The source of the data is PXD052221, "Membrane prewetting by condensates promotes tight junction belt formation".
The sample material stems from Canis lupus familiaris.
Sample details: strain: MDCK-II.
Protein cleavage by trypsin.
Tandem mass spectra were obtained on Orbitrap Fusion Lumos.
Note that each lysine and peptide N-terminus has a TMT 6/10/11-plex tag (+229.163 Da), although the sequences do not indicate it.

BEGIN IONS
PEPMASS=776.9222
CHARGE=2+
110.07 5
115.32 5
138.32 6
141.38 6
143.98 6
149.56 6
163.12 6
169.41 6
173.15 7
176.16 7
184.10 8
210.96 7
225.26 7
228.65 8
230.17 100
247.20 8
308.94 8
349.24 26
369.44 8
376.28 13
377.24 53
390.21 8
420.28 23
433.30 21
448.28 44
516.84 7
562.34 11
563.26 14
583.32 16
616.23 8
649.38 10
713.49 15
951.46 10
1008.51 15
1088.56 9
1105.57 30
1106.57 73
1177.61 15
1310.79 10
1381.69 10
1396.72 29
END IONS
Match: FAPGSSQSEGK
ID confidence: 0.99
Modified residues: only the fixed ones
Molecular formula: C62[13C]8H111N15[15N]2O22
Mass error: -0.0 ppm
Backbone bonds with an ion: 7 of 10
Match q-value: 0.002
Marked peaks: 230.17 -> intact tag, 349.24 -> a1, 376.28 -> y1, 377.24 -> b1, 420.28 -> a2, 433.30 -> y2, 448.28 -> b2, 562.34 -> y3, 649.38 -> y4, 1008.51 -> y8, 1105.57 -> y9